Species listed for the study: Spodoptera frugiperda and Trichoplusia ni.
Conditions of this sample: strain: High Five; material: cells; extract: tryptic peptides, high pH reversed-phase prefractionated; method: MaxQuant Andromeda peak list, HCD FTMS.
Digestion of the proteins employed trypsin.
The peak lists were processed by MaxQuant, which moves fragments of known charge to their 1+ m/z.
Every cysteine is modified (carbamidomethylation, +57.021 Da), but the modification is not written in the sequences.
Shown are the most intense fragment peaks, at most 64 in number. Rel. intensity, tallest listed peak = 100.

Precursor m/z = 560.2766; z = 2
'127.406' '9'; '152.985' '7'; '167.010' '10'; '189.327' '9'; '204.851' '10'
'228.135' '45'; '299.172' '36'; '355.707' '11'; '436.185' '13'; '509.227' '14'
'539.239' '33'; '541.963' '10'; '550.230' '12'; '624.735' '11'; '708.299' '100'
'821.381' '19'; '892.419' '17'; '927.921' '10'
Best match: INAISANCEK
Conf.: 0.99
Elemental formula: C45H78N14O17S; Calculated monoisotopic mass: 1118.5390 Da; Precursor mass error: -0.3 ppm; Explained intensity: 64%; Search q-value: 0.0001; Protein's organism: Trichoplusia ni; Neutral mass: 1118.539 Da
What each peak is: {"y3": 436.185, "y4": 550.230, "y6": 708.299, "y7": 821.381, "y8": 892.419, "b2": 228.135, "b3": 299.172}